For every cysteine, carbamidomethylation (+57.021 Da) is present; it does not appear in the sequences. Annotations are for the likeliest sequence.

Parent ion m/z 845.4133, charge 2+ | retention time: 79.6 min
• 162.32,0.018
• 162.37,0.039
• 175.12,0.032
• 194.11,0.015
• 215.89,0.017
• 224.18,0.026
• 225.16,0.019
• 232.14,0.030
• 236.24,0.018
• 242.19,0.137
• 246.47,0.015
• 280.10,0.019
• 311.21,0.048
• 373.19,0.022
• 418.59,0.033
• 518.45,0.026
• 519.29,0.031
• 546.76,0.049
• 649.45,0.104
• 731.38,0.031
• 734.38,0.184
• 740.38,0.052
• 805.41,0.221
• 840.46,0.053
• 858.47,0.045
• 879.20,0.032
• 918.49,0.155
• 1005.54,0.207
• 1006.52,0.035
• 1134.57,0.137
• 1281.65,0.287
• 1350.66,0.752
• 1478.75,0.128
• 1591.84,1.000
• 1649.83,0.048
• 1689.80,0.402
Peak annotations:
mz,ion
175.12,y1 +R
232.14,y2 +G
519.29,y5 +SSL
734.38,y7 +SQ
805.41,y8 +A
918.49,y9 +L
1005.54,y10 +S
1134.57,y11 +E
1281.65,y12 +F
242.19,b2 +IK
1350.66,y13-H3PO4
1478.75,y14-H3PO4
224.18,b2-H2O
225.16,b2-NH3
311.21,b3-H3PO4
858.47,b8-H3PO4
Suggested sequence: IKS(+79.97)FESLASQSSLGR, probability 0.99
Formula: C69H117N20O27P
Theoretical neutral mass: 1688.8135 Da
Error: -0.8 ppm
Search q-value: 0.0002
Observed mass: 1688.812 Da
Order not shown by the fragments: I1-K2, S9-Q10, S11-L13

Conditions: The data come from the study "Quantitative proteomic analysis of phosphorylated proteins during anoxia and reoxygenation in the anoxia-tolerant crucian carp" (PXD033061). Organism(s): Carassius carassius. Sample conditions: material: brain; extract: phosphopeptides (TiO2 enrichment). Digestion of the proteins employed trypsin. Data acquired on Q Exactive.